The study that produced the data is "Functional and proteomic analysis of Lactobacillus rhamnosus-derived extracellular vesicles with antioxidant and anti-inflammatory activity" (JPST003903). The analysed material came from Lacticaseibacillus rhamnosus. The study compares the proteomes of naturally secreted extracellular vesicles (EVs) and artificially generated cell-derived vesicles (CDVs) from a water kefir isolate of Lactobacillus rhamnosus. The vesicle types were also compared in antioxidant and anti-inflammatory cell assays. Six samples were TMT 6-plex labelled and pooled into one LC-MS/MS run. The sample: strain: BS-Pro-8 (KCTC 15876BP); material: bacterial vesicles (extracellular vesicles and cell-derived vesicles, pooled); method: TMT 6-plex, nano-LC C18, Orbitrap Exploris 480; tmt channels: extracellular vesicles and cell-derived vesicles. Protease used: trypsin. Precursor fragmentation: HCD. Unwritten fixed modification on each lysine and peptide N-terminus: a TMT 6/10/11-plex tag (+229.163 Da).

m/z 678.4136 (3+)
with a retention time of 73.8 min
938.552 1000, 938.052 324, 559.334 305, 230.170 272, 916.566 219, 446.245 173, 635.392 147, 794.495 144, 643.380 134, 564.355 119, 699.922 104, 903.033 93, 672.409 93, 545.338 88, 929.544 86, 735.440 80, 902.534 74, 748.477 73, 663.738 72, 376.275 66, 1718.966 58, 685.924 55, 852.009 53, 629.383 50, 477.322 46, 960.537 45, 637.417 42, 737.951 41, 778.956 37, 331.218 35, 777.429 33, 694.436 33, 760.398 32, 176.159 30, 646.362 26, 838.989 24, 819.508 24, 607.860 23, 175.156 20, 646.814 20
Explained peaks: 376.275 = y1 +K; 477.322 = y2 +T; 564.355 = y3 +S; 635.392 = y4 +A; 748.477 = y5 +L; 819.508 = y6 +A; 916.566 = y7 +P; 637.417 = y8²⁺ +K; 694.436 = y9²⁺ +N; 737.951 = y10²⁺ +S; 794.495 = y11²⁺ +L; 852.009 = y12²⁺ +D; 331.218 = b1 +T; 446.245 = b2 +D; 559.334 = b3 +L; 646.362 = b4 +S; 760.398 = b5 +N; 607.860 = b7²⁺ +KP; 643.380 = b8²⁺ +A; 699.922 = b9²⁺ +L; 735.440 = b10²⁺ +A; 778.956 = b11²⁺ +S; 685.924 = y9-NH3²⁺; 672.409 = precursor-H2O³⁺; 230.170 = tag ion
Likeliest peptide: TDLSNKPALASTK (99%)
Modified residues: only the fixed ones | Chemical formula: C81[13C]12H160N19[15N]3O27 | Monoisotopic mass: 2032.2137 Da | Bond coverage: 12 of 12 | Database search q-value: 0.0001 | Taxon: Lacticaseibacillus rhamnosus | Observed mass: 2032.219 Da | Order not fixed by the main ion series: none